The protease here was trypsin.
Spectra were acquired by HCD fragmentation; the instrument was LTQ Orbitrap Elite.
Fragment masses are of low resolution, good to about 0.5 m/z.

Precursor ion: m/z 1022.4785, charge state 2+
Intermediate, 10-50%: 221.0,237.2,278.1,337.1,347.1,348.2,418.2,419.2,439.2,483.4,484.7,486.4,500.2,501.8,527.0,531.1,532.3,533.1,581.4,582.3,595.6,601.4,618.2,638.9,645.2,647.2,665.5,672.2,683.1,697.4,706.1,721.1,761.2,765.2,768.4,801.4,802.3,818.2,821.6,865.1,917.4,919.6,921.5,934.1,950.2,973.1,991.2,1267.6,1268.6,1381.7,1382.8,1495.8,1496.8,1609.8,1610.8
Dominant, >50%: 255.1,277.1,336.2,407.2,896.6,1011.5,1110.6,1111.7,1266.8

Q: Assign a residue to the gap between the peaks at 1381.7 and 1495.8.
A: The step is 114.1; asparagine (N) has residue mass 114.0 and matches it.

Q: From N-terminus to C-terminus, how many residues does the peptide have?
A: A total of 19 residues.

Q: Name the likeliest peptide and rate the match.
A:
- YGDVNNDGVVDSIDYATVK (0.99)

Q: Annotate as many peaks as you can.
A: {"347.1": "y3", "418.2": "y4", "581.4": "y5", "896.6": "y8", "1011.5": "y9", "1110.6": "y10", "1266.8": "y12", "1381.7": "y13", "1495.8": "y14", "1609.8": "y15", "221.0": "b2", "336.2": "b3", "531.1": "b5-H2O", "645.2": "b6-H2O", "761.2": "b7-NH3", "818.2": "b8-NH3", "582.3": "y5 13C", "1111.7": "y10 13C", "1267.6": "y12 13C", "1496.8": "y14 13C", "1610.8": "y15 13C"}

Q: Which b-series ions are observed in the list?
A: b2 and b3.